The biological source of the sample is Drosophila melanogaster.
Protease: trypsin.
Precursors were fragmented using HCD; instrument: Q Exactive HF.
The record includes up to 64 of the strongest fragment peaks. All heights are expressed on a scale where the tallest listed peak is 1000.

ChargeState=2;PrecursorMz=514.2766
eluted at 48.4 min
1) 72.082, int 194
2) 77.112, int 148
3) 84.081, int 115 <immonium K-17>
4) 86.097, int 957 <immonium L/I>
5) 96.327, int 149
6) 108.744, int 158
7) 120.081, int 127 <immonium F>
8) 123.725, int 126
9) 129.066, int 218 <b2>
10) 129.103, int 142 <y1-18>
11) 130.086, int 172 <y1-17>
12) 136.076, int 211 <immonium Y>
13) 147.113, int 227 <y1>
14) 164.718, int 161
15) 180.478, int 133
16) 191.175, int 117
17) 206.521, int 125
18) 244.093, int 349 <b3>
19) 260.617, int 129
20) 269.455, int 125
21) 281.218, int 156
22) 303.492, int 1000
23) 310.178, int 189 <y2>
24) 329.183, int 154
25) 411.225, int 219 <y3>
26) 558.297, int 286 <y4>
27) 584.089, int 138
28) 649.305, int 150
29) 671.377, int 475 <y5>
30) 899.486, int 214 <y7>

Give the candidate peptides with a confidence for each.
AGDLLFTYK
Chance of being right: 99%

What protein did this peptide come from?
GM12308p (CG32549-RA, D0IQG9), residues 314 to 322 (shared; other genes: 1).

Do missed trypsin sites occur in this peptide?
No missed cleavages.

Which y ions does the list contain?
y1, y2, y3, y4, y5 and y7.

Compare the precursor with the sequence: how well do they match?
Referenced to the computed m/z of 514.2766, the error is 0.0 ppm.